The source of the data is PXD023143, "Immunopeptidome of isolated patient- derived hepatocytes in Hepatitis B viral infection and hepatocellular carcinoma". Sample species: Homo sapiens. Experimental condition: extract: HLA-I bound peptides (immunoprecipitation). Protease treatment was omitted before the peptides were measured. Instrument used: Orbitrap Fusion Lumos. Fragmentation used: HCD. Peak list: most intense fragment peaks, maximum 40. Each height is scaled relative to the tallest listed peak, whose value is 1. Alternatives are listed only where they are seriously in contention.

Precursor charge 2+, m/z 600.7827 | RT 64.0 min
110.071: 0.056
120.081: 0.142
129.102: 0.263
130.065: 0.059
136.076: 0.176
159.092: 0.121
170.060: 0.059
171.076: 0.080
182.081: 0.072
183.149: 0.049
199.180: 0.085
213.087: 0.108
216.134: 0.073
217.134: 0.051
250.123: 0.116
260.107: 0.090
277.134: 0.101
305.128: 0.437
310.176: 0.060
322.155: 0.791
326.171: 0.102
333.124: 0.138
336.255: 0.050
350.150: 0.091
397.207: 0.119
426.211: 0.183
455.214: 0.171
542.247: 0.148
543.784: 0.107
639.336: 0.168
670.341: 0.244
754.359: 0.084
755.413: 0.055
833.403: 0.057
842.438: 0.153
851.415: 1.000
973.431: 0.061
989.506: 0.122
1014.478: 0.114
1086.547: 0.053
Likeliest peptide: WYPDLESKY, 99%
Modified residues: none | Elemental formula: C58H77N11O17 | Bonds covered: 7 of 8 | Species: Homo sapiens | Observed mass: 1199.551 Da | Order not shown by the fragments: L5-E6
Peak annotations:
110.071: 0.056 "none"
120.081: 0.142 "none"
129.102: 0.263 "none"
130.065: 0.059 "none"
136.076: 0.176 "imm(Y)"
159.092: 0.121 "imm(W)"
170.060: 0.059 "none"
171.076: 0.080 "none"
182.081: 0.072 "y1"
183.149: 0.049 "none"
199.180: 0.085 "none"
213.087: 0.108 "internal PD"
216.134: 0.073 "internal SK"
217.134: 0.051 "none"
250.123: 0.116 "none"
260.107: 0.090 "none"
277.134: 0.101 "none"
305.128: 0.437 "none"
310.176: 0.060 "y2"
322.155: 0.791 "a2"
326.171: 0.102 "internal PDL"
333.124: 0.138 "none"
336.255: 0.050 "none"
350.150: 0.091 "b2"
397.207: 0.119 "y3"
426.211: 0.183 "y7²⁺"
455.214: 0.171 "internal PDLE"
542.247: 0.148 "internal PDLES"
543.784: 0.107 "none"
639.336: 0.168 "y5"
670.341: 0.244 "internal PDLESK"
754.359: 0.084 "y6"
755.413: 0.055 "none"
833.403: 0.057 "y7-H2O"
842.438: 0.153 "none"
851.415: 1.000 "y7"
973.431: 0.061 "none"
989.506: 0.122 "none"
1014.478: 0.114 "y8"
1086.547: 0.053 "none"